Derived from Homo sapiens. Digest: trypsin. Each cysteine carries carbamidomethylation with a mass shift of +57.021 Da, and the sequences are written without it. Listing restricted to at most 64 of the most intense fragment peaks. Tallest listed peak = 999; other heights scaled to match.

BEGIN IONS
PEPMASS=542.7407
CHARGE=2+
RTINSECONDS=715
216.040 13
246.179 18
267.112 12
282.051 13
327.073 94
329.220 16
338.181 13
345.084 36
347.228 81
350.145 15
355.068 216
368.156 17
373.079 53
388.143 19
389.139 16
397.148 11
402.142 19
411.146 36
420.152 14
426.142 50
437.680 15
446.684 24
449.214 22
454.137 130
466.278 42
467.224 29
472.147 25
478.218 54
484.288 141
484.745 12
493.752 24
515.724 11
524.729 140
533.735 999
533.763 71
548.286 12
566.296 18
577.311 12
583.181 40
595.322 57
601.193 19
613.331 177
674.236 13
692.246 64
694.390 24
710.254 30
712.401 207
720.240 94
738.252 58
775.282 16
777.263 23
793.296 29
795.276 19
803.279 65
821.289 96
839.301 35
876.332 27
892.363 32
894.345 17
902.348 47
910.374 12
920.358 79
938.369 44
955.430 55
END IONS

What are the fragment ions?
y2 +VK	246.179
y3 +T	347.228
y4 +H	484.288
y5 +E	613.331
y6 +V	712.401
y7 +Y(ph)	955.430
y7^2	478.218
b2 +EY(ph)	373.079
b3 +V	472.147
b4 +E	601.193
b5 +H	738.252
b6 +T	839.301
b6^2	420.152
b7 +V	938.369
y3-H2O	329.220
y4-H2O	466.278
y5-H2O	595.322
y6-H2O	694.390
b2-H2O	355.068
b3-H2O	454.137
b4-H2O	583.181
b5-H2O	720.240
b6-H2O	821.289
b6-H2O^2	411.146
b7-H2O	920.358
a2	345.084
a5	710.254
a7	910.374
precursor-H3PO4^2	493.752
precursor-H2O^2	533.735
internal HTV	338.181
internal EHT-H2O	350.145
internal EHT	368.156
internal VEHT	467.224

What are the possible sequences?
EY(ph)VEHTVK 0.99

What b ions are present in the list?
b2, b3, b4, b5, b6 and b7.

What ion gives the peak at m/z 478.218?
m/z 478.218 is labelled y7^2, which refers to the last 7 residues (YVEHTVK), charge 2+.

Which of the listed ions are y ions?
y2, y3, y4, y5, y6 and y7.